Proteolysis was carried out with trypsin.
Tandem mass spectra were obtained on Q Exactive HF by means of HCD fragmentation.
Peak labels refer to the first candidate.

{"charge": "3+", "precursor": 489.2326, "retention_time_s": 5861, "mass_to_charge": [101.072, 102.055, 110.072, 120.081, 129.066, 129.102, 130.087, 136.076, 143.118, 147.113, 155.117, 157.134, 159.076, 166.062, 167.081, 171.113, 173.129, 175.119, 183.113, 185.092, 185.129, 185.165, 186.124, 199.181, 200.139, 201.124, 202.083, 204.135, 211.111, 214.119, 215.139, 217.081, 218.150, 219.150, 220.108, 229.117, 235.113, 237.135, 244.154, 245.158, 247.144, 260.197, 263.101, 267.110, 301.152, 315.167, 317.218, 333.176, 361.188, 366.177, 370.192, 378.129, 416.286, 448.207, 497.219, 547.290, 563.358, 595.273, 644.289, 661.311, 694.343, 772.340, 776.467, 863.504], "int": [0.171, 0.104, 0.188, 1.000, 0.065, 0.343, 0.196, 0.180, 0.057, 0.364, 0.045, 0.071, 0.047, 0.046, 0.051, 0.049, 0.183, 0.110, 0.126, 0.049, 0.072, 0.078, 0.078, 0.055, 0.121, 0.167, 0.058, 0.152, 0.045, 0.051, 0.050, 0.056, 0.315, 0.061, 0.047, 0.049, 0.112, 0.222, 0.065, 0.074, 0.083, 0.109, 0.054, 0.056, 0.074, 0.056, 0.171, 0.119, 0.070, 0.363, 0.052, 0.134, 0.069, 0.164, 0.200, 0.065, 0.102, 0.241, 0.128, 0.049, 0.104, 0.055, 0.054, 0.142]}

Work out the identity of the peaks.
ion	m/z
y1	147.11
y2	218.15
y3	333.18
y4	448.21
y5	595.27
y6	694.34
b2	237.14
b3	366.18
b4	497.22
b5	644.29
b6	772.34
y1-H2O	129.10
y1-NH3	130.09
y2-H2O	200.14
y2-NH3	201.12
y3-H2O	315.17
internal VF-CO	219.15
internal VF	247.14
internal FD	263.10
internal HE	267.11
internal FDD	378.13
immonium Q	101.07
immonium E	102.06
immonium H	110.07
immonium F	120.08

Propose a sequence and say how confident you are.
  VHEMFQVFDDAK [99%]